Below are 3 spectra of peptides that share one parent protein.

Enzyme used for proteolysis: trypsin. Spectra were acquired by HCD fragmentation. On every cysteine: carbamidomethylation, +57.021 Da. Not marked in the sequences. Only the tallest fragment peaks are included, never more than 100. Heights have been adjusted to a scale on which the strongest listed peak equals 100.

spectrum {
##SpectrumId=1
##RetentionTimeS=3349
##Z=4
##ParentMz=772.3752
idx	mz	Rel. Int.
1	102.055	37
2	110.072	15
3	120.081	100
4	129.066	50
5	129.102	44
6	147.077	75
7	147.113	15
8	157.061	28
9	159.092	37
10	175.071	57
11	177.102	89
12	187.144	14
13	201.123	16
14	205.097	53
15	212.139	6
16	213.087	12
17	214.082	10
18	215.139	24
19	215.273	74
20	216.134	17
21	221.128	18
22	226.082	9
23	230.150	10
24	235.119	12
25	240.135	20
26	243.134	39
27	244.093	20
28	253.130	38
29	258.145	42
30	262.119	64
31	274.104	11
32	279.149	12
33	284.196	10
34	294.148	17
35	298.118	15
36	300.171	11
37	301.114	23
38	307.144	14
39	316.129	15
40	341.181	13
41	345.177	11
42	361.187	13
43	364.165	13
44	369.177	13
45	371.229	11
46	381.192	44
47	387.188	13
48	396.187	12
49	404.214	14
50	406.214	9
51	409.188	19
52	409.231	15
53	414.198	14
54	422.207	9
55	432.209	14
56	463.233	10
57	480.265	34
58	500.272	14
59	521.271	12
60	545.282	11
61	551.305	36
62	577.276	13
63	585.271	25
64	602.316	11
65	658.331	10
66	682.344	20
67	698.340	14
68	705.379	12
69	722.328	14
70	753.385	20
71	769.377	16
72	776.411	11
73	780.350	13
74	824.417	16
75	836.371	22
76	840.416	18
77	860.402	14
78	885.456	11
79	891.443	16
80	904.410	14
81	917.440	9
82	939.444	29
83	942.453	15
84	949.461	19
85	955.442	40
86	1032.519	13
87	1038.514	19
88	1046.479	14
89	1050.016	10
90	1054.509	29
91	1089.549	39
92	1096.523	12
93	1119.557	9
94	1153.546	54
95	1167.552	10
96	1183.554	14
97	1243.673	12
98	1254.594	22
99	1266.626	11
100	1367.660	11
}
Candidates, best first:
1) SSSGLLEWESKSDALETLGFLNHYQM(ox)K (prob. 0.99)
Explained peaks: 120.081 -> F immonium, 147.077 -> a2, 175.071 -> b2, 1153.546 -> y9, 129.102 -> y1-H2O, 258.145 -> internal SGL, 1089.549 -> y9-CH4SO, 159.092 -> W immonium, 102.055 -> E immonium, 157.061 -> b2-H2O, 585.271 -> y4, 301.114 -> b4-H2O, 836.371 -> y6, 244.093 -> b3-H2O, 240.135 -> internal SGL-H2O, 949.461 -> y7, 294.148 -> y2, 110.072 -> H immonium, 147.113 -> y1, 432.209 -> b5, 404.214 -> a5, 722.328 -> y5, 414.198 -> b5-H2O, 1032.519 -> y8-CH4SO, 387.188 -> internal SDAL, 577.276 -> y9²⁺, 1096.523 -> y8, 521.271 -> y4-CH4SO, 371.229 -> internal SGLL, 345.177 -> internal ESK, 1266.626 -> y10, 274.104 -> internal SDA, 885.456 -> y7-CH4SO, 284.196 -> internal GLL, 230.150 -> y2-CH4SO, 658.331 -> y5-CH4SO, 422.207 -> y3

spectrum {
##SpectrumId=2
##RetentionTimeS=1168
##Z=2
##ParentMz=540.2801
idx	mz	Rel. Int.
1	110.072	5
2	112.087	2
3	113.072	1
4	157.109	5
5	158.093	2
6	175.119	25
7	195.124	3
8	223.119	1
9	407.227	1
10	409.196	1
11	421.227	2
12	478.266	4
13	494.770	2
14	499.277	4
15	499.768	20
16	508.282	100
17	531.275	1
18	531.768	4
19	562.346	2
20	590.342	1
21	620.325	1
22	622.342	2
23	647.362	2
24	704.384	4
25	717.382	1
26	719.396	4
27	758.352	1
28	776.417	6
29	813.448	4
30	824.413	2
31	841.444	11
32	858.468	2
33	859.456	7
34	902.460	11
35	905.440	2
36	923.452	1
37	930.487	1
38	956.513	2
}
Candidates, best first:
1) RM(ox)GPPVGGHR (prob. 0.99)
Explained peaks: 508.282 -> p-CH4SO²⁺, 175.119 -> y1, 841.444 -> b9-CH4SO, 859.456 -> y9-CH4SO, 776.417 -> y8, 157.109 -> y1-H2O, 110.072 -> H immonium, 704.384 -> b8-CH4SO, 531.768 -> p-NH3²⁺, 719.396 -> y7, 158.093 -> y1-NH3, 622.342 -> y6, 112.087 -> R-NH3 immonium, 905.440 -> b9, 647.362 -> b7-CH4SO, 590.342 -> b6-CH4SO, 923.452 -> y9, 531.275 -> p-H2O²⁺, 409.196 -> y4-NH3

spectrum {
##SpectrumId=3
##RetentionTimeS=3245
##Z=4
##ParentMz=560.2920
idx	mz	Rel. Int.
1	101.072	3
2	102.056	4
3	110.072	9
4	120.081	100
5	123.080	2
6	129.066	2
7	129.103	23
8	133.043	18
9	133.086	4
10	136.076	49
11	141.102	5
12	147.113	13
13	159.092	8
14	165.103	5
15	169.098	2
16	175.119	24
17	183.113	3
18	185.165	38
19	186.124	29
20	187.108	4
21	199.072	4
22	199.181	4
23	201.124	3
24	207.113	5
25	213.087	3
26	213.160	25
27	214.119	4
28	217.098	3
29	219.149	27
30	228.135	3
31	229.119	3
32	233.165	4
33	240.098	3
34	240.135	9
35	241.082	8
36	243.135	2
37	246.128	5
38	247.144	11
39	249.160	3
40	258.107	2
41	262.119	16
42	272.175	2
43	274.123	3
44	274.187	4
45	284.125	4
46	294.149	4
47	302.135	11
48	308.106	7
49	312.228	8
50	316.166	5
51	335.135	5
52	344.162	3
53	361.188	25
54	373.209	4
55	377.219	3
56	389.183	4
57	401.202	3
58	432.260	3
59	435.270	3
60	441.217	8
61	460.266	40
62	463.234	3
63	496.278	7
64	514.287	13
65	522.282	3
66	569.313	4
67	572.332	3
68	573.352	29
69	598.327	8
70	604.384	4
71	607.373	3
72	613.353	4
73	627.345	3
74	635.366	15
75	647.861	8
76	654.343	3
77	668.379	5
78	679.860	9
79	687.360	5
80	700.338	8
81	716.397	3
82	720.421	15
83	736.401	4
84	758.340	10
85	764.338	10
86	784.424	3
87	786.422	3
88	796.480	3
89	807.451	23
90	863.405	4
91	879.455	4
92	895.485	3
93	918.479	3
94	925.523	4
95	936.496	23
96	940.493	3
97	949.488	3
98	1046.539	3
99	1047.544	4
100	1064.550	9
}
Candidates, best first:
1) VFNVFCLYGNVEKVKFM(ox)K (prob. 0.99)
Explained peaks: 120.081 -> F immonium, 136.076 -> Y immonium, 219.149 -> a2, 361.188 -> b3, 129.103 -> y1-H2O, 133.043 -> C(cam) immonium, 147.113 -> y1, 247.144 -> b2, 679.860 -> y11²⁺, 647.861 -> y11-CH4SO²⁺, 441.217 -> y3, 598.327 -> y10²⁺, 335.135 -> internal YGN, 668.379 -> y5, 604.384 -> y5-CH4SO, 294.149 -> y2, 863.405 -> b7-NH3, 102.056 -> E immonium, 736.401 -> y12²⁺, 925.523 -> y7, 569.313 -> y4, 796.480 -> y6, 377.219 -> y3-CH4SO, 344.162 -> b3-NH3
Further peaks fit a co-eluting peptide: RFFALPYVDHFLR [z=3] - 175.119 -> y1, 435.270 -> y3, 522.282 -> b4, 572.332 -> y4, 635.366 -> b5, 687.360 -> y5, 786.422 -> y6, 895.485 -> b7, 949.488 -> y7, 1046.539 -> y8

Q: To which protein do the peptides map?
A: Heterogeneous nuclear ribonucleoprotein L (HNRNPL, P14866, Homo sapiens).

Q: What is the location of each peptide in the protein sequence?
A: RMGPPVGGHR (344-353), VFNVFCLYGNVEKVKFMK (399-416), SSSGLLEWESKSDALETLGFLNHYQMK (542-568).

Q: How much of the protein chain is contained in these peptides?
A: The coverage comes to 55 of 589 residues, or 9%.